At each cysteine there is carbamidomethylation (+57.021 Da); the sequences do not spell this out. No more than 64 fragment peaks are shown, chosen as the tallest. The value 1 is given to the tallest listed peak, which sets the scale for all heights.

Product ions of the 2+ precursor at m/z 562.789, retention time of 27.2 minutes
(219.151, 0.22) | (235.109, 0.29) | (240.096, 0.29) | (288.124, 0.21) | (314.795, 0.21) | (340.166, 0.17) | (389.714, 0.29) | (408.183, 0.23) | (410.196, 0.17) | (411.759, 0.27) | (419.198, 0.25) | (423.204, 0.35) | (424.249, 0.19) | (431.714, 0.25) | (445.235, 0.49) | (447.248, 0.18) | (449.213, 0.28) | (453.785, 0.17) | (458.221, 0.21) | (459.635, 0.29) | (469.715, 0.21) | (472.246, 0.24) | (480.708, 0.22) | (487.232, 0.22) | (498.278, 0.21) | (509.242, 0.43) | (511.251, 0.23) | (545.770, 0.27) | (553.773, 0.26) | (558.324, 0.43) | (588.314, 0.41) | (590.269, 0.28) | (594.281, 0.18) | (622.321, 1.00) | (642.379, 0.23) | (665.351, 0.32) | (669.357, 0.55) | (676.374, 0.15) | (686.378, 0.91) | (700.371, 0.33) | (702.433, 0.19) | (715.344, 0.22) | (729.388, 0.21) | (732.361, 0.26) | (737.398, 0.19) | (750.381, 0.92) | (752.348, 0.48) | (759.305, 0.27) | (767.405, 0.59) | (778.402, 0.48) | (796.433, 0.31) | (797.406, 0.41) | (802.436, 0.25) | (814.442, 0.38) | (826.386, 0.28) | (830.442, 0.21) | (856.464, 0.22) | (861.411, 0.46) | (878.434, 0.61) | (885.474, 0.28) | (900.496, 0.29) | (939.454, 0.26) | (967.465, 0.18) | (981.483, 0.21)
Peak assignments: {"622.321": "y(6)+", "750.381": "y(7)+", "686.378": "y(7)-CH4SO+", "878.434": "y(8)+", "861.411": "y(8)-NH3+", "558.324": "y(6)-CH4SO+", "509.242": "y(5)+", "814.442": "y(8)-CH4SO+", "700.371": "b(6)-NH3+", "732.361": "y(7)-H2O+", "419.198": "int(LTGM[Oxidation])", "408.183": "y(4)+", "219.151": "a(2)+"}
Best candidate: VFQQLTGM[Oxidation]GK (99%)
Mods: oxidation on M8 | Elemental formula: C49H81N13O15S | Matched intensity: 32% | Cleavages seen: 5 of 9 | Measured neutral mass: 1123.563 Da | Order not shown by the fragments: V1-F2, G7-K10

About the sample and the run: The protein sample was treated with trypsin for digestion. Spectra were acquired on timsTOF Pro.